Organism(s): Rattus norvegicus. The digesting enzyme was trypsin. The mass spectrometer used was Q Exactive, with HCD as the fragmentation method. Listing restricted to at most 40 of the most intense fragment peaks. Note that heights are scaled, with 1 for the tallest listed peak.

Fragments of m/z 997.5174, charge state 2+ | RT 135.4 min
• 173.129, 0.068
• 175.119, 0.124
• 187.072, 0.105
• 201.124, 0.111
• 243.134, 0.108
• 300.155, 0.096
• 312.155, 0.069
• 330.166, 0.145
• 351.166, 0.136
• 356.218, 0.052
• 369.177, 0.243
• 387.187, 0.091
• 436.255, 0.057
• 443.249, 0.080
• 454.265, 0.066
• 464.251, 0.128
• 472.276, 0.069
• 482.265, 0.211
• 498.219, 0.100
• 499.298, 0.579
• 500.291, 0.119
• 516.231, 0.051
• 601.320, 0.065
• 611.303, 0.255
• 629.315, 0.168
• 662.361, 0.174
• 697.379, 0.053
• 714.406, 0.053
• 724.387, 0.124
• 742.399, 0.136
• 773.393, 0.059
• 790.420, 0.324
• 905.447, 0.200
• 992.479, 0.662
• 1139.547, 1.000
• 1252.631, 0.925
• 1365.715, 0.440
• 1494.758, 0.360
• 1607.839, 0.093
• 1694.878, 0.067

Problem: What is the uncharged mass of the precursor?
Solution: With 1.00728 as the proton mass, (m/z − 1.00728) × 2 = 1993.020 Da.

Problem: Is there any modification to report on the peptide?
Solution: No.

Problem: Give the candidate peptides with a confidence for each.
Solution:
1. EGLSLEILFSDQYPQVR	99%

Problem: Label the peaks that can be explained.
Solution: 1139.547 (y9), 1252.631 (y10), 992.479 (y8), 499.298 (y4), 1365.715 (y11), 1494.758 (y12), 790.420 (y6), 611.303 (b6-H2O), 369.177 (b4-H2O), 482.265 (b5-H2O), 905.447 (y7), 662.361 (y5), 629.315 (b6), 330.166 (int. SLE), 742.399 (b7), 724.387 (b7-H2O), 175.119 (y1), 201.124 (int. LS), 243.134 (int. LE), 187.072 (b2), 300.155 (b3), 1607.839 (y13), 387.187 (b4), 443.249 (int. LSLE), 312.155 (int. SLE-H2O), 173.129 (int. LS-CO), 1694.878 (y14), 601.320 (a6), 773.393 (y6-NH3), 714.406 (a7), 356.218 (int. LEI)

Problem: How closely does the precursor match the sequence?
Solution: The calculated m/z comes out at 997.5151, for an error of +2.3 ppm.

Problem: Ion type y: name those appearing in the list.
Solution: y1, y4, y5, y6, y7, y8, y9, y10, y11, y12, y13 and y14.

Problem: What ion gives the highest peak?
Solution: At m/z 1139.547 the ion is y9, which denotes the last 9 residues (FSDQYPQVR), charge 1+.